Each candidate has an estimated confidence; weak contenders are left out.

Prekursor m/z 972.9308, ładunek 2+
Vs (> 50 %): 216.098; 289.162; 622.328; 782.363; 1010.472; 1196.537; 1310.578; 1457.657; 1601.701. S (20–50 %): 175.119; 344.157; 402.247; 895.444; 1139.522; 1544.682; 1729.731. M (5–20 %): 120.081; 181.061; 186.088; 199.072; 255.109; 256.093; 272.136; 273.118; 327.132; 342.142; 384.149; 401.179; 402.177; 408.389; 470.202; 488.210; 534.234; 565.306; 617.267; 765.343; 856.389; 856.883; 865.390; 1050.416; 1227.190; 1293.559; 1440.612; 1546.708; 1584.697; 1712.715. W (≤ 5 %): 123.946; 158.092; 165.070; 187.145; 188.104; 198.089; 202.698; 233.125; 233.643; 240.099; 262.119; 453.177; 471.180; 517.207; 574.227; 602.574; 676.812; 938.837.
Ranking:
  SQQGSFNGEDIC[Carbamidomethyl]GYINR | 99%
Molecular formula: C80H121N25O30S
Error: +2.0 ppm
Cleavages seen: 15 of 16
From protein: Espin-like protein (ESPNL, Q6ZVH7)
Protein positions: 972-988
Species: Homo sapiens
Precursor neutral mass: 1943.847 Da
Order not fixed by the main ion series: S1-Q2
Fragment ions: {"120.08": "imm. F", "158.09": "y(1)-NH3", "175.12": "y(1)", "186.09": "internal QG", "188.10": "a(2)", "198.09": "b(2)-H2O", "199.07": "b(2)-NH3", "216.10": "b(2)", "255.11": "internal QGS-H2O", "262.12": "internal FN", "272.14": "y(2)-NH3", "273.12": "internal QGS", "289.16": "y(2)", "327.13": "b(3)-NH3", "344.16": "b(3)", "384.15": "b(4)-NH3", "401.18": "b(4)", "402.25": "y(3)", "470.20": "b(5)-H2O", "471.18": "b(5)-NH3", "488.21": "b(5)", "565.31": "y(4)", "617.27": "b(6)-H2O", "622.33": "y(5)", "765.34": "y(6)-NH3", "782.36": "y(6)", "865.39": "y(15)²⁺", "895.44": "y(7)", "1010.47": "y(8)", "1050.42": "b(10)", "1139.52": "y(9)", "1196.54": "y(10)", "1293.56": "y(11)-NH3", "1310.58": "y(11)", "1440.61": "y(12)-NH3", "1457.66": "y(12)", "1544.68": "y(13)", "1601.70": "y(14)"}

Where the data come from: Sample: Homo sapiens. Recorded for this sample: strain: HEK293T; material: cells; method: Q Exactive, data-dependent MS/MS. Protease used: trypsin. Fragmentation was done with HCD.